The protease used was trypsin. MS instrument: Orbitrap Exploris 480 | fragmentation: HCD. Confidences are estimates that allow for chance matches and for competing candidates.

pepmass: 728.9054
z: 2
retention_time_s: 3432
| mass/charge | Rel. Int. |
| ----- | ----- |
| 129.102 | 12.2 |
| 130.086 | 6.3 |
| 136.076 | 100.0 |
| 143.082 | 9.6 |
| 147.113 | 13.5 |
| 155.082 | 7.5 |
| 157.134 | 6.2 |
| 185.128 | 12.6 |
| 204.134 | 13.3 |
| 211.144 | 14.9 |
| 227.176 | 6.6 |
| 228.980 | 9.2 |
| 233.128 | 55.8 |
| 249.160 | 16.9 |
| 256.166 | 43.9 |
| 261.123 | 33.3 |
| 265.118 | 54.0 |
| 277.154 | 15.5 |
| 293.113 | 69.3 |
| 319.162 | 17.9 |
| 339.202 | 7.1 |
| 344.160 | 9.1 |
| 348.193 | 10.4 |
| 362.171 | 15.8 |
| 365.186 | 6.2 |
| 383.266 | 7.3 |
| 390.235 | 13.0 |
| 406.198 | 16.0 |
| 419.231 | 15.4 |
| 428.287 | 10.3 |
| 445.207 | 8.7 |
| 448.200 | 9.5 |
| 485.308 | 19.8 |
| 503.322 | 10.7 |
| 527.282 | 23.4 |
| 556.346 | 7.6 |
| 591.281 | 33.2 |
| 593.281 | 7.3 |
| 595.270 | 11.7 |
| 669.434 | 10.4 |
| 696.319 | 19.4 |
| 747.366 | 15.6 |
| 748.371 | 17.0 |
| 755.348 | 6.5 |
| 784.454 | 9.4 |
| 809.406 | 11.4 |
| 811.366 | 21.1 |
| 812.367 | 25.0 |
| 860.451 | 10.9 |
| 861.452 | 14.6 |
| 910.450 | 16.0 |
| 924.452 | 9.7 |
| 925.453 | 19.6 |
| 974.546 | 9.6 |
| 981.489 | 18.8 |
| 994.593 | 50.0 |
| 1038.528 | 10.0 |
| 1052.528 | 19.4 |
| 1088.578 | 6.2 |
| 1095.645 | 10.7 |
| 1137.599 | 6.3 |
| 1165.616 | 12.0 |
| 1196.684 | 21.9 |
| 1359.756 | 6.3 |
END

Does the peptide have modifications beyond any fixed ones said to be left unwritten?
None to report.

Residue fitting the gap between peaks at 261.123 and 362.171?
The peaks are 101.048 apart, matching threonine (T) with residue mass 101.048.

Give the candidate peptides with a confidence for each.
{"PYTTPIDLAGPALK": 0.99}

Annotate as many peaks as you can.
y1 at 147.113, y4 at 428.287, y5 at 485.308, y6 at 556.346, y7 at 669.434, y8 at 784.454, y10 at 994.593, y11 at 1095.645, y12 at 1196.684, y13 at 1359.756, b2 at 261.123, b3 at 362.171, y1-H2O at 129.102, y1-NH3 at 130.086, b3-H2O at 344.160, b4-H2O at 445.207, a2 at 233.128, internal-LAGP at 339.202, immonium Y at 136.076

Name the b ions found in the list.
b2 and b3.